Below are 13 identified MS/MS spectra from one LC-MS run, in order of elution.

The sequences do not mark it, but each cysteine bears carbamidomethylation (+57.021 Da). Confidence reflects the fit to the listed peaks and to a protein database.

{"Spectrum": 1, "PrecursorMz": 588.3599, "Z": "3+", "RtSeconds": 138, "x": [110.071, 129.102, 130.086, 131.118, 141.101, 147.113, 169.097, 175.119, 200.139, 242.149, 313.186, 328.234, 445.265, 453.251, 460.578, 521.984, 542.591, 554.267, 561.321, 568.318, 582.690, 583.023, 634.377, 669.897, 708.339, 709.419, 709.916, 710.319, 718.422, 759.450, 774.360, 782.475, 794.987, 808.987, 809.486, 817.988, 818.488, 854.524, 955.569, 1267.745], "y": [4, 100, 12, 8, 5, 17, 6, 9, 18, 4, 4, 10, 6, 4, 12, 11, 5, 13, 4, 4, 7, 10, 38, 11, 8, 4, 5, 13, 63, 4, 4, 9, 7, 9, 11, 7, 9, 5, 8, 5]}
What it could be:
- KAKPAPSKTQARPVGVK (very strong, 99%)
Mods: none; Mass error: +0.1 ppm; Protein: Activator of 90 kDa heat shock protein ATPase homolog 1 (AHSA1, O95433); Position in protein: 187-203
Interpreted peaks:
129.102,y1-H2O
130.086,y1-NH3
141.101,int(PA-CO)
147.113,y1
169.097,int(PA)
200.139,b2
313.186,int(PSK)
328.234,b3
521.984,y15+++
582.690,prec-NH3+++
583.023,prec-NH3+++ 13C
634.377,y12++
669.897,y13++
709.419,y14-H2O++
709.916,y14-NH3++
718.422,y14++
759.450,b15++
782.475,y15++
808.987,b16++
809.486,b16++ 13C
817.988,y16++
818.488,y16++ 13C
854.524,y8
955.569,y9
1267.745,y12

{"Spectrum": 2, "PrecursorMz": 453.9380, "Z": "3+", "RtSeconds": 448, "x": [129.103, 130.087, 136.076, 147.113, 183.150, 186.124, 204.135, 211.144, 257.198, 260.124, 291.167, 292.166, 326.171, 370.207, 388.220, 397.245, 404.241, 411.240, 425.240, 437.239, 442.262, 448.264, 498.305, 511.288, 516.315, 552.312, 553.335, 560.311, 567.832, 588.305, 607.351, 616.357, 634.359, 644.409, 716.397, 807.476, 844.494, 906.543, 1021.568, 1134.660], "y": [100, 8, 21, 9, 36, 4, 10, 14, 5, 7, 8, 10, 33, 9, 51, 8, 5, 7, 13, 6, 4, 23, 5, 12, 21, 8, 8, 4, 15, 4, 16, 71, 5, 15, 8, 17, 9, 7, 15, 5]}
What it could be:
- KPLDVYKKPSGK (very strong, 99%)
Mods: none; Mass error: -0.0 ppm; Protein: Autotaxin (ENPP2, Q13822); Position in protein: 457-468
Interpreted peaks:
129.103,y1-H2O
130.087,y1-NH3
136.076,Y immonium
147.113,y1
183.150,int(PL-CO)
186.124,y2-H2O
204.135,y2
211.144,int(PL)
257.198,int(KK)
291.167,y3
292.166,int(YK)
326.171,int(PLD)
370.207,y4-H2O
388.220,y4
404.241,y7++
411.240,y11+++
425.240,int(PLDV)
437.239,b4-NH3
448.264,prec-NH3+++
498.305,y5-H2O
511.288,y9++
516.315,y5
553.335,b5
567.832,y10++
588.305,int(PLDVY)
607.351,b11++
616.357,y11++
644.409,y6
716.397,b6
807.476,y7
844.494,b7
906.543,y8
1021.568,y9
1134.660,y10

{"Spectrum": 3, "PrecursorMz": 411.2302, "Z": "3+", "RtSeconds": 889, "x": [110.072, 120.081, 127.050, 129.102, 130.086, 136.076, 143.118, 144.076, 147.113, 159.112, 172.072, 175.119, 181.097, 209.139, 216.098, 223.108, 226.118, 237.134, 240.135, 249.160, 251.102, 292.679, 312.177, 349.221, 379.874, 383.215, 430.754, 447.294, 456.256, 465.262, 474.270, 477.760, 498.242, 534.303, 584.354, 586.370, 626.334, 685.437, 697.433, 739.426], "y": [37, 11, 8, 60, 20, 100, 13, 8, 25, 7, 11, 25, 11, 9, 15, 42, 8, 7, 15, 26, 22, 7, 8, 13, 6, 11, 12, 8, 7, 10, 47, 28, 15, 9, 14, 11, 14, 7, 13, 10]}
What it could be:
- NGLSYLHTAKK (very strong, 99%)
Mods: none; Mass error: -2.7 ppm; Protein: Fibrillin-2 (FBN2, P35556); Position in protein: 2851-2861
Interpreted peaks:
110.072,H immonium
129.102,y1-H2O
130.086,y1-NH3
136.076,Y immonium
144.076,a2
147.113,y1
172.072,b2
223.108,int(SY-CO)
251.102,int(SY)
292.679,y5++
349.221,y6++
430.754,y7++
447.294,y4
465.262,y8-H2O++
474.270,y8++
584.354,y5
697.433,y6

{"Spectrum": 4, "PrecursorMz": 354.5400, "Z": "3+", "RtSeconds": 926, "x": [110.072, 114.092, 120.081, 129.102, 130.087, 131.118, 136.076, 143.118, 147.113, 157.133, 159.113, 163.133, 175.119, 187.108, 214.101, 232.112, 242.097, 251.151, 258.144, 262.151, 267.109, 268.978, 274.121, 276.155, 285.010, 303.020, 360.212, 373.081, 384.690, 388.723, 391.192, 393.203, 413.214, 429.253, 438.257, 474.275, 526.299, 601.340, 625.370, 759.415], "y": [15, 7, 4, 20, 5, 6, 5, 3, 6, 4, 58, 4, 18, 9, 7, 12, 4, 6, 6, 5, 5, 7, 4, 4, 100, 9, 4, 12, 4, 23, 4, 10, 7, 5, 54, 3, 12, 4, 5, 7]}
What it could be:
- SVVGTSSLRR (strong, 90%)
Mods: none; Mass error: -0.7 ppm; Protein: Porphobilinogen deaminase (HMBS, P08397); Position in protein: 141-150
Interpreted peaks:
159.113,a2
175.119,y1
187.108,b2
258.144,int(VGT)
360.212,y6++
388.723,y7++
429.253,y8-H2O++
438.257,y8++
601.340,y5-NH3
759.415,y7-NH3

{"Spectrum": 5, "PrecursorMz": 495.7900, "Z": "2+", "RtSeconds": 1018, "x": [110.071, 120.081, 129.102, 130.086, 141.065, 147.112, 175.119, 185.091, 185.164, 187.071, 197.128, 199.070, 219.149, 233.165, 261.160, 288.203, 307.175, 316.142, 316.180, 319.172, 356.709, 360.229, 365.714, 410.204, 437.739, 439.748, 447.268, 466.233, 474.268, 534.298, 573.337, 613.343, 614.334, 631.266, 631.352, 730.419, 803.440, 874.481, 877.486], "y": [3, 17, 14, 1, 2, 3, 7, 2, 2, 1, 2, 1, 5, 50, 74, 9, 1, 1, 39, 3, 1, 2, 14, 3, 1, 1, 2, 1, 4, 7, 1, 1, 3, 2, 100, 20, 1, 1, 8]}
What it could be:
- IFVPSKGSR (very strong, 99%)
Mods: none; Mass error: -0.4 ppm; Protein: Collagen alpha-1(XII) chain (COL12A1, Q99715); Position in protein: 530-538
Interpreted peaks:
120.081,F immonium
175.119,y1
185.091,int(PS)
197.128,int(VP)
233.165,a2
261.160,b2
307.175,y6-H2O++
316.180,y6++
319.172,y3
356.709,b7-NH3++
360.229,b3
365.714,y7++
447.268,y4
534.298,y5
613.343,y6-H2O
631.352,y6
730.419,y7
877.486,y8

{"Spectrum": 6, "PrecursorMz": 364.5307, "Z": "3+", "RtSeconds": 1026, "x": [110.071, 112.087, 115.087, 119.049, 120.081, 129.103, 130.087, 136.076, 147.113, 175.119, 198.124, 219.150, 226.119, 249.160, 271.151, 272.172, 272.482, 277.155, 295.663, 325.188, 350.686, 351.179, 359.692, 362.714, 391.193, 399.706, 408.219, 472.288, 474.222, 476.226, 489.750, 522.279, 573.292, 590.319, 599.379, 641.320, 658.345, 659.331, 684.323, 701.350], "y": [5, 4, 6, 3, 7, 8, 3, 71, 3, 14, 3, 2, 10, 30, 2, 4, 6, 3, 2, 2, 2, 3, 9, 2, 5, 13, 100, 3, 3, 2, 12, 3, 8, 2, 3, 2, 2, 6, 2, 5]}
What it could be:
- LYPQVCRR (very strong, 99%)
Mods: only the fixed ones; Mass error: -0.3 ppm; Protein: EGF-like repeat and discoidin I-like domain-containing protein 3 (EDIL3, O43854); Position in protein: 296-303
Interpreted peaks:
112.087,R-NH3 immonium
136.076,Y immonium
175.119,y1
198.124,int(PQ-CO)
226.119,int(PQ)
249.160,a2
272.482,y6+++
277.155,b2
295.663,y4++
325.188,int(PQV)
351.179,y5-NH3++
359.692,y5++
399.706,y6-NH3++
408.219,y6++
474.222,y3-NH3
489.750,y7++
573.292,y4-NH3
590.319,y4
641.320,int(PQVCR)
701.350,y5-NH3

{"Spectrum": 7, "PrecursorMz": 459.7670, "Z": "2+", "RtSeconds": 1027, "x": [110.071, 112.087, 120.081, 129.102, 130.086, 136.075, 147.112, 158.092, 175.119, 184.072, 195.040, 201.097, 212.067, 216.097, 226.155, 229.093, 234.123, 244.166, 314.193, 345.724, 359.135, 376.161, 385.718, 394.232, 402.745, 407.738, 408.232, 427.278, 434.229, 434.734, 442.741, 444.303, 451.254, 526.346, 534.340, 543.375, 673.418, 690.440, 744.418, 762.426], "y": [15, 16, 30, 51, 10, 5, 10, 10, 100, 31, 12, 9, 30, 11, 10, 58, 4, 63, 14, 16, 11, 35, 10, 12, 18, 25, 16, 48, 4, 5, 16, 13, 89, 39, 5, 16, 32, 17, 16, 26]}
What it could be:
- NNFVIRR (very strong, 99%)
Mods: none; Mass error: -0.1 ppm; Protein: EGF-containing fibulin-like extracellular matrix protein 1 (EFEMP1, Q12805); Position in protein: 135-141
Interpreted peaks:
112.087,R-NH3 immonium
120.081,F immonium
158.092,y1-NH3
175.119,y1
201.097,a2
212.067,b2-NH3
229.093,b2
314.193,y2-NH3
345.724,y5++
359.135,b3-NH3
376.161,b3
394.232,y6-NH3++
402.745,y6++
427.278,y3-NH3
444.303,y3
451.254,prec-NH3++
526.346,y4-NH3
543.375,y4
673.418,y5-NH3
690.440,y5
744.418,b6

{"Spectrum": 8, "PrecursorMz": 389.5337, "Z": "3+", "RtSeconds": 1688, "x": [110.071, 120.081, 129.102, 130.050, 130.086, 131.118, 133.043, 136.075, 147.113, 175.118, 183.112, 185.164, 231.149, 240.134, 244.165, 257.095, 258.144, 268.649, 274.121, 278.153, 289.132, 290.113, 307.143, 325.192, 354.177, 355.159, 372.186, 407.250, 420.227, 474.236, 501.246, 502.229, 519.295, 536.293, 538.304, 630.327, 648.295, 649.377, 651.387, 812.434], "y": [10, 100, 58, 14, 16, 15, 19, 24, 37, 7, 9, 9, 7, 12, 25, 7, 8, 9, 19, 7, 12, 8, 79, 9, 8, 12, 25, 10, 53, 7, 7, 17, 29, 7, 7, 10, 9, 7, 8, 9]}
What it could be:
- KENFEVLCK (very strong, 99%)
Mods: only the fixed ones; Mass error: -0.7 ppm; Protein: Serotransferrin (TF, Q29443); Position in protein: 582-590
Interpreted peaks:
120.081,F immonium
129.102,y1-H2O
130.086,y1-NH3
133.043,C(cam) immonium
147.113,y1
240.134,b2-H2O
258.144,b2
274.121,int(LC)
289.132,y2-H2O
290.113,y2-NH3
307.143,y2
354.177,b3-H2O
355.159,b3-NH3
372.186,b3
420.227,y3
501.246,b4-H2O
502.229,b4-NH3
519.295,y4
630.327,y5-H2O
648.295,b5

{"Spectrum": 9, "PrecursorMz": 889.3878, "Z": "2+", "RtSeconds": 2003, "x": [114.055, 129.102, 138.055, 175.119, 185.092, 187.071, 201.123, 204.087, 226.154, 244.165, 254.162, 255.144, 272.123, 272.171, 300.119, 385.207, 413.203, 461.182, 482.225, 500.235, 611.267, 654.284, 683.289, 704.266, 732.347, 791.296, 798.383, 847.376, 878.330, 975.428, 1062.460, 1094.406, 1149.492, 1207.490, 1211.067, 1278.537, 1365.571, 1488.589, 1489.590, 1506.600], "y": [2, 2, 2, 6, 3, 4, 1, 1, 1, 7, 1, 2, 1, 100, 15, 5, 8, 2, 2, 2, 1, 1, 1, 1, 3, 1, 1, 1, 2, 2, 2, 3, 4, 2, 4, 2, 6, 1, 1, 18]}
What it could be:
- [+42.0106]-AADISESSGADCKGDPR (very strong, 99%)
Mods: acetylation on the N-terminus; Mass error: +1.5 ppm; Protein: Density-regulated protein (DENR, O43583); Position in protein: 2-18
Interpreted peaks:
114.055,b1
175.119,y1
185.092,b2
187.071,int(AD)
201.123,int(IS)
254.162,y2-H2O
255.144,y2-NH3
272.123,a3
272.171,y2
300.119,b3
385.207,a4
413.203,b4
461.182,int(DCKG)
482.225,b5-H2O
500.235,b5
611.267,b6-H2O
683.289,y13++
732.347,y6
847.376,y7
975.428,y9
1062.460,y10
1149.492,y11
1278.537,y12
1365.571,y13
1488.589,b15-H2O
1489.590,b15-H2O 13C
1506.600,b15

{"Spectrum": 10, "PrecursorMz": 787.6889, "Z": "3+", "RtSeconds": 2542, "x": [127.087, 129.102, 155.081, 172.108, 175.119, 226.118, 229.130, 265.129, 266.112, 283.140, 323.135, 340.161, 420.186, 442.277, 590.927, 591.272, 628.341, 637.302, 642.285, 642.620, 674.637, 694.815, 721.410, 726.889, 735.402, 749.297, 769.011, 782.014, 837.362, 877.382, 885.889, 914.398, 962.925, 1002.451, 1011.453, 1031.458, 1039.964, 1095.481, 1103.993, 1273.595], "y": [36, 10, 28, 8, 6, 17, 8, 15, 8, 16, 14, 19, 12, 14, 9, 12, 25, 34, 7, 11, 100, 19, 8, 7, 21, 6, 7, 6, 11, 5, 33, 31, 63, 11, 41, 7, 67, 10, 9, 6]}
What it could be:
- GPQGPPGPP[+15.9949]GDDGMRGEDGEIGPR (very strong, 98%)
Mods: oxidation on P9; Mass error: -0.1 ppm; Protein: Collagen alpha-1(XI) chain (COL11A1, P12107); Position in protein: 619-642
Interpreted peaks:
127.087,a2
155.081,b2
175.119,y1
226.118,int(PQ)
265.129,b3-H2O
266.112,b3-NH3
283.140,b3
323.135,b4-NH3
340.161,b4
420.186,b5-NH3
442.277,y4
628.341,y6
637.302,y12++
694.815,y13++
782.014,prec-NH3+++
837.362,y16++
877.382,y17-NH3++
885.889,y17++
914.398,y18++
962.925,y19++
1002.451,y20-H2O++
1011.453,y20++
1031.458,y21-NH3++
1039.964,y21++
1095.481,y22-NH3++
1103.993,y22++
1273.595,y12

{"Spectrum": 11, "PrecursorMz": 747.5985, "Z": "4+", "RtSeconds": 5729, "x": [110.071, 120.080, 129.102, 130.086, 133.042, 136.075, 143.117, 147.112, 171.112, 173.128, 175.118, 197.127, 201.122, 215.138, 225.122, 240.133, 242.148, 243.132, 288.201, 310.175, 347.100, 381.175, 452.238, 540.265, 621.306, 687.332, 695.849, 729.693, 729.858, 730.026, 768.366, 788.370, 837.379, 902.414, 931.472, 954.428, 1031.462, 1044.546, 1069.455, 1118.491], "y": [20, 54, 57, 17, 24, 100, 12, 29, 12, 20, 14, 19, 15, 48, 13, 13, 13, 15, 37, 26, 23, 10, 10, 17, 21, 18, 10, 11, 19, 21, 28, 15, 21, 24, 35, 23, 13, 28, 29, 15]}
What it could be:
- ELSSFIQKGQELCADYSENTFTEYK (strong, 90%)
Mods: only the fixed ones; Mass error: +3.6 ppm; Protein: Vitamin D-binding protein (GC, Q3MHN5); Position in protein: 394-418
Interpreted peaks:
120.080,F immonium
129.102,y1-H2O
130.086,y1-NH3
133.042,C(cam) immonium
136.075,Y immonium
147.112,y1
173.128,int(LS-CO)
201.122,int(LS)
215.138,a2
225.122,b2-H2O
242.148,int(IQ)
243.132,b2
310.175,y2
347.100,int(CAD)
540.265,y4
687.332,y5
788.370,y6
902.414,y7
1031.462,y8
1118.491,y9

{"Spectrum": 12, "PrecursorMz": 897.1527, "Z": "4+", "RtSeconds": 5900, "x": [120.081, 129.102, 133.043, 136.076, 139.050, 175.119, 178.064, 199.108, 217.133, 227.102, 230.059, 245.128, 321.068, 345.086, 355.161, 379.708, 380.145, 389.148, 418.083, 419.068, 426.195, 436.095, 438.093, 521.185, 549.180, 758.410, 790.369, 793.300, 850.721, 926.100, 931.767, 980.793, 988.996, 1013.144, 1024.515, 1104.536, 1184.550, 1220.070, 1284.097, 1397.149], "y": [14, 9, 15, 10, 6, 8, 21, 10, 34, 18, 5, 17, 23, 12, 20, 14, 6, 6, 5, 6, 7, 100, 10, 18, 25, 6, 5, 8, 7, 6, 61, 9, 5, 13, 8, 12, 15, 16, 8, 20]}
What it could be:
- CCDLPFPEQACCAEEEKLTFINDLCGPRR (strong, 90%)
Mods: only the fixed ones; Mass error: +5.6 ppm; Protein: Extracellular matrix protein 1 (ECM1, Q16610); Position in protein: 449-477
Interpreted peaks:
120.081,F immonium
133.043,a1
175.119,y1
199.108,int(PE-CO)
217.133,int(PF-CO)
227.102,int(PE)
245.128,int(PF)
321.068,b2
355.161,int(PEQ)
379.708,y6++
389.148,int(CDL)
418.083,b3-H2O
426.195,int(PEQA)
436.095,b3
521.185,a4
549.180,b4
758.410,y6
793.300,b6
931.767,y23+++
980.793,y24+++
988.996,y16++
1013.144,y25+++
1024.515,y17++
1104.536,y18++
1184.550,y19++
1220.070,y20++
1284.097,y21++
1397.149,y23++

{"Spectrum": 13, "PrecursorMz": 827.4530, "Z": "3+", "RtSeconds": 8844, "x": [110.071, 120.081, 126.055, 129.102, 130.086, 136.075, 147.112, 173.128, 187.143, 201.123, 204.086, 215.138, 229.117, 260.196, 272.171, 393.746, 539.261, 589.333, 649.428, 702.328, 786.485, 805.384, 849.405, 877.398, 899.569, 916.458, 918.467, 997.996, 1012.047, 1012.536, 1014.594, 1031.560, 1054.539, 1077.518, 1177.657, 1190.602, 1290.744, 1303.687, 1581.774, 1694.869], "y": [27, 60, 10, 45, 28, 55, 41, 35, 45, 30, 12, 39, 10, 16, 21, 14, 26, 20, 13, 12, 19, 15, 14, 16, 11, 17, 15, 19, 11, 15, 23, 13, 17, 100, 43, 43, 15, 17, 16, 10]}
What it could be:
- TVTREDFLDILYDIHYILIK (very strong, 99%)
Mods: none; Mass error: +0.4 ppm; Protein: Laminin subunit alpha-2 (LAMA2, P24043); Position in protein: 1323-1342
Interpreted peaks:
110.071,H immonium
120.081,F immonium
129.102,y1-H2O
130.086,y1-NH3
136.075,Y immonium
147.112,y1
173.128,a2
187.143,y3++
201.123,b2
229.117,int(LD)
260.196,y2
393.746,y6++
539.261,b9++
589.333,y9++
649.428,y5
786.485,y6
849.405,b7
899.569,y7
916.458,b15++
997.996,b16++
1012.047,y16++
1014.594,y8
1054.539,b17++
1077.518,b9
1177.657,y9
1190.602,b10
1290.744,y10
1303.687,b11
1581.774,b13
1694.869,b14

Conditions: Source organism: Homo sapiens. Sample details: strain: LN308 glioblastoma cell line; material: conditioned medium (secretome); medium: serum-free DMEM; extract: ethanol-precipitated proteins, tryptic digest. The digestion used trypsin. Peptides were fragmented with HCD and the spectra were recorded on Q Exactive.